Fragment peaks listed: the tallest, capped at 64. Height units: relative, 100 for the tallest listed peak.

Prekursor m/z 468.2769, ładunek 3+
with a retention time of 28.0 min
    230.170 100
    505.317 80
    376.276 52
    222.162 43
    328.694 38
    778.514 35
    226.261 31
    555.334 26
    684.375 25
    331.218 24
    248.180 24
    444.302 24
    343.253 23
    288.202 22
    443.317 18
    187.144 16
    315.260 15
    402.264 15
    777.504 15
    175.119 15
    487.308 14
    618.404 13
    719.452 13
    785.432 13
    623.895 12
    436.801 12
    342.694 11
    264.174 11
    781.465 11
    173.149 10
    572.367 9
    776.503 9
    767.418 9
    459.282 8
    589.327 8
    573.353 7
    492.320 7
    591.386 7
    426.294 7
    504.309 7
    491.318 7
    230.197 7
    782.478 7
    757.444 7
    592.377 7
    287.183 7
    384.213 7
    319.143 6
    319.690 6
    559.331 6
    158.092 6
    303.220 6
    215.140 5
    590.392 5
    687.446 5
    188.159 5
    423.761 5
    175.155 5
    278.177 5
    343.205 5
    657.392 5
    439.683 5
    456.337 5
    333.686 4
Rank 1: (+229.16)-IPDETLEK(+229.16) (prob. 0.99)
Chemical formula: C57[13C]8H109N11[15N]2O20
Calculated monoisotopic mass: 1401.8121 Da
Precursor mass error: -2.3 ppm
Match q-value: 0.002
Protein match: Complex I assembly factor ACAD9, mitochondrial (ACAD9, Q9H845)
Residues: 93-100
Observed mass: 1401.809 Da
Residues the ladder does not order: P2-D3
Peak annotations:
* 230.17 = whole tag
* 505.32 = y2
* 376.28 = y1
* 555.33 = b3
* 684.38 = b4
* 343.25 = b1
* 315.26 = a1
* 487.31 = y2-H2O
* 618.40 = y3
* 719.45 = y4
* 785.43 = b5
* 767.42 = b5-H2O

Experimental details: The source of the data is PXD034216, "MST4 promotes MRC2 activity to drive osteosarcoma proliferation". Sampled organism(s): Homo sapiens. Sample details: strain: SaOS-2; material: osteosarcoma cells; tmt mix: MST4 overexpression and empty vector control, three replicates each. Peptides were generated by digestion with trypsin. The peptide ions were fragmented by HCD; the mass spectrometer was Orbitrap Fusion.